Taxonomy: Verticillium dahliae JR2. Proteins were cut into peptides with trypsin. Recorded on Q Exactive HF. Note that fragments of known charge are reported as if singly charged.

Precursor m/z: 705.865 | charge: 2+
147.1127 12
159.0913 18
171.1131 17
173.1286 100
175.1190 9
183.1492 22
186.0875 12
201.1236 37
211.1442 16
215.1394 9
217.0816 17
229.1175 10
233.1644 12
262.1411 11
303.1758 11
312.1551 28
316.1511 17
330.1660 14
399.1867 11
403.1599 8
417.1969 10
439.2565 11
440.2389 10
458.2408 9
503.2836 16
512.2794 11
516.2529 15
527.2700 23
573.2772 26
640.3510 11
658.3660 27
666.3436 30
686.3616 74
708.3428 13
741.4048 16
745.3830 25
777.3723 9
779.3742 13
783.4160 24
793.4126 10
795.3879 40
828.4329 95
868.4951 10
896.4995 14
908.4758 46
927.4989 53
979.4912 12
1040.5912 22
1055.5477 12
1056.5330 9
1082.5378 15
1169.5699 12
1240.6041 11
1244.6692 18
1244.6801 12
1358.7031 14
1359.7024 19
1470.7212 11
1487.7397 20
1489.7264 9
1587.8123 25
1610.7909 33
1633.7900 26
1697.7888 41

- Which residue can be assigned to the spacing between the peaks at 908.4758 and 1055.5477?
  The difference is 147.0719, which corresponds to phenylalanine (F), residue mass 147.0684.

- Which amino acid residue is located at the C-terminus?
  Residue: lysine (K).

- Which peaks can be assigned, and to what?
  [(147.1127, "y1"), (262.1411, "y2"), (503.2836, "y5"), (666.3436, "y6"), (795.3879, "y7"), (908.4758, "y8"), (1055.5477, "y9"), (1169.5699, "y10"), (1240.6041, "y11"), (171.1131, "b2"), (745.3830, "b7"), (777.3723, "y7-18")]

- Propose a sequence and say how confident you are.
    GLANFLEYGAIDK - 0.99